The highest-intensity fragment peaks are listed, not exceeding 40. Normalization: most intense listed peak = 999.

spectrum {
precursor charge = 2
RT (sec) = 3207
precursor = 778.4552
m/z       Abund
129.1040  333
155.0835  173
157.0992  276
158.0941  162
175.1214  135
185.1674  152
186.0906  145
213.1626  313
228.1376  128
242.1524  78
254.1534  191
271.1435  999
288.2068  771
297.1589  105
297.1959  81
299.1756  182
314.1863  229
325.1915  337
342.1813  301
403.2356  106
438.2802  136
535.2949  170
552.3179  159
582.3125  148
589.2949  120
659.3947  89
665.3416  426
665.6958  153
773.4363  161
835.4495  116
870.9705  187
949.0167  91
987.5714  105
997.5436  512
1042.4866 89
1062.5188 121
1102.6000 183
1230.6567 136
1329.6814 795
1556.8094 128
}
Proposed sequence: VLIQDTLNASNVLR
Reliability: near certain, 99%
Alternatives: nothing close
Chemical formula: C67H118N20O22
Calculated mass: 1554.8730 Da
Precursor error: +14.7 ppm
Measured neutral mass: 1554.896 Da
Order not shown by the fragments: V1-L2, T6-L7, A9-V12
Assignments: y1 +R (175.1214), y2 +L (288.2068), y6 (659.3947), y7 +N (773.4363), y9 +TL (987.5714), y10 +D (1102.6000), y11 +Q (1230.6567), b2 +VL (213.1626), y1-NH3 (158.0941), a2 (185.1674), int(LNA) (299.1756)
Likely also present: GVNAPGVAINLPGITEKDADDIR [z=3] - b2 (157.0992), b3 (271.1435), b4 (342.1813), y3 (403.2356), y9 (1062.5188), y12 (1329.6814), y14 (1556.8094)

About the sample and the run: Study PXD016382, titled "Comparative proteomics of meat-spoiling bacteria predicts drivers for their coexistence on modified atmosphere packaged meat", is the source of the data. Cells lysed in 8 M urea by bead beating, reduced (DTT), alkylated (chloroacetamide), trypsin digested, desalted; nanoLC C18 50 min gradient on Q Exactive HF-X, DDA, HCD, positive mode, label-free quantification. Recorded for this sample: material: bacterial cells; medium: meat simulation medium; time: exponential growth phase. Digestion: trypsin. Fragmentation by HCD; spectra measured on Q Exactive HF-X.